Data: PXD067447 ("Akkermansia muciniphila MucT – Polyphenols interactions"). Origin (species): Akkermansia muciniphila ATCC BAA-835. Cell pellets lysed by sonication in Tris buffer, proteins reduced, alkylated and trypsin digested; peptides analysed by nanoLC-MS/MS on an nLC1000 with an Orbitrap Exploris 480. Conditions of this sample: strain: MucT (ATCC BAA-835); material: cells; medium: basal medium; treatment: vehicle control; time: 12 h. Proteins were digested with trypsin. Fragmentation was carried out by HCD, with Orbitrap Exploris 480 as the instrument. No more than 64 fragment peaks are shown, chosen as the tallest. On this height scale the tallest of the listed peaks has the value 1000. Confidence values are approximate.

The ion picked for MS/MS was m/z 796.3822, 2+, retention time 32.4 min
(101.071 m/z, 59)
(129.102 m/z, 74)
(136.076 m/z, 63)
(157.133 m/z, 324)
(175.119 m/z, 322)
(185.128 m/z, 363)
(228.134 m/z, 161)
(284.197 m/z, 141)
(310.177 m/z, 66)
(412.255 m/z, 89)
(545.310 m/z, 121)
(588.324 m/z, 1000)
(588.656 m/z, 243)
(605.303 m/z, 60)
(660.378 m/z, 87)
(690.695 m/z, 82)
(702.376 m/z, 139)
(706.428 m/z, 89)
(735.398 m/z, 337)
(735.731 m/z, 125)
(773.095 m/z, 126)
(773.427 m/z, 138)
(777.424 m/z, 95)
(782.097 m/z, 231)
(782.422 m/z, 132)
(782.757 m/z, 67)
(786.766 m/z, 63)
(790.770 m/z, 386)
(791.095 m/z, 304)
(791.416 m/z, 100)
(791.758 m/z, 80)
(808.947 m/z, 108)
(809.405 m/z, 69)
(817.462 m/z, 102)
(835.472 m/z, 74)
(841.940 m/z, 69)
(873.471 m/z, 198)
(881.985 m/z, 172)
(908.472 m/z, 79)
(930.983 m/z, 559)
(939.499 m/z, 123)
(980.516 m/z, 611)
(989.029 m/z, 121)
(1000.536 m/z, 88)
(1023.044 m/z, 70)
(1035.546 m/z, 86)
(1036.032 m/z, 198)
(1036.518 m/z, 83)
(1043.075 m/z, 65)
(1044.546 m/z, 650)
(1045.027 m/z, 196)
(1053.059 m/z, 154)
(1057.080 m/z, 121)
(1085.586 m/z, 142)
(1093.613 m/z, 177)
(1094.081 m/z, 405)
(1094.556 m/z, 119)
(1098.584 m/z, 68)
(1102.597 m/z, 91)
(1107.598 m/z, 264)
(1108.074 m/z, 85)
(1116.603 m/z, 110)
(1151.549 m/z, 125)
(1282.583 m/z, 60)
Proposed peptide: RGYIDGFVQDMYK (prob. 90%)
Modifications: none | Monoisotopic mass: 1590.7501 Da | Mass error: -0.1 ppm | Intensity explained: 7% | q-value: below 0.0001 | Protein: Fibronectin type-III domain-containing protein (Amuc_1593, B2ULM6) | Species: Akkermansia muciniphila | Precursor neutral mass: 1590.750 Da | Order not shown by the fragments: R1-D5, G6-F7, Y12-K13
Fragment assignments: 101.071 (Q immonium); 129.102 (y1-H2O); 136.076 (Y immonium); 310.177 (y2); 605.303 (b5); 809.405 (b7); 908.472 (b8); 1036.518 (b9); 1151.549 (b10); 1282.583 (b11)
Likely also present: ALVQVDEASRSQLREFGLLTR (3+, m/z 796.77): 175.119 (y1); 185.128 (b2); 284.197 (b3); 412.255 (b4); 706.428 (y6); 835.472 (y7)